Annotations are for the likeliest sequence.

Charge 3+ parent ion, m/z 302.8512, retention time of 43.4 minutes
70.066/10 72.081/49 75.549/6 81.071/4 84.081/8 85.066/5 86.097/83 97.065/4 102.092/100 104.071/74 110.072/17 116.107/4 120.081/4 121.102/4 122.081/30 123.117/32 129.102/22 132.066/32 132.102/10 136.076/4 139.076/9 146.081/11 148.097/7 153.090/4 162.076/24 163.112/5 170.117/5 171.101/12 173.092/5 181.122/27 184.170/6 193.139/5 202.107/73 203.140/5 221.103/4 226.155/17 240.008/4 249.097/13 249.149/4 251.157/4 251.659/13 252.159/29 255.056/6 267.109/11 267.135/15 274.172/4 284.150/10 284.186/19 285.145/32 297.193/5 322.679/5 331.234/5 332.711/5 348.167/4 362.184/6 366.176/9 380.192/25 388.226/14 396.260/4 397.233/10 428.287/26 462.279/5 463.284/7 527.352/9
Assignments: 132.102 (y1), 203.140 (y2), 331.234 (y3), 428.287 (y4), 527.352 (y5), 332.711 (y6++), 397.233 (y7++), 380.192 (b3), 388.226 (b7++), 362.184 (b3-H2O), 297.193 (int(PKA)), 348.167 (int(EHV-H2O)), 366.176 (int(EHV)), 396.260 (int(VPKA)), 462.279 (int(HVPK)), 70.066 (imm P), 72.081 (imm V), 84.081 (imm K-NH3), 86.097 (imm L/I), 110.072 (imm H)
Sequence: LEHVPKAL [confident]
Monoisotopic mass: 905.5335 Da | Matched intensity: 30% | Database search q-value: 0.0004 | Organism: Homo sapiens | Measured neutral mass: 905.532 Da

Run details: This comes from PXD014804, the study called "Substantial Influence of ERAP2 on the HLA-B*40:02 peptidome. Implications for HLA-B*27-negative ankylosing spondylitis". Material from Homo sapiens was analysed. Recorded for this sample: strain: HMy2.C1R transfected with HLA-B*40:02; material: B lymphoblastoid cells; extract: HLA class I-bound peptides (W6/32 immunoaffinity, acid elution). Enzyme field: none; sample not digested. Fragmentation by HCD; spectra measured on Q Exactive.